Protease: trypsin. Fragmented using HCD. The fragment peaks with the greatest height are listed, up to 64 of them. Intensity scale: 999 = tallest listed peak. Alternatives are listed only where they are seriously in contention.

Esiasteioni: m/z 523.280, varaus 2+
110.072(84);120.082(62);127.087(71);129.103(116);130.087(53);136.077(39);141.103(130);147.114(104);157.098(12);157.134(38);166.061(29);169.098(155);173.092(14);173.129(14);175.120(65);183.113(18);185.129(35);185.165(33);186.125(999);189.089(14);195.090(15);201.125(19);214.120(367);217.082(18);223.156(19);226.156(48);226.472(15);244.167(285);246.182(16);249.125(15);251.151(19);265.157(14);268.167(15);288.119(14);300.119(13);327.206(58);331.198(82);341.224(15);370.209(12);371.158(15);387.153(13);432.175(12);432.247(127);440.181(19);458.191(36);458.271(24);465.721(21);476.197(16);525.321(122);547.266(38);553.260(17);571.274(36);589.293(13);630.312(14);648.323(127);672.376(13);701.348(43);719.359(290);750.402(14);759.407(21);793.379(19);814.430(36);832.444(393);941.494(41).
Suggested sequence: NVIATDTSPK [high, 99%]
Calculated monoisotopic mass: 1044.5451 Da; Backbone bonds with an ion: 7 of 9; Neutral mass: 1044.545 Da; Residues whose order the peaks leave open: N1-V2, T5-D6
Interpreted peaks:
y1 +K 147.114
y2 +P 244.167
y3 +S 331.198
y4 +T 432.247
y6 +TD 648.323
y7 +A 719.359
y8 +I 832.444
b2 +NV 214.120
b3 +I 327.206
y1-H2O 129.103
y1-NH3 130.087
y2-H2O 226.156
y6-H2O 630.312
y7-H2O 701.348
y8-H2O 814.430
a2 186.125
int IA-CO 157.134
int AT 173.092
int IA 185.129
int TS 189.089
int TD 217.082
int ATD 288.119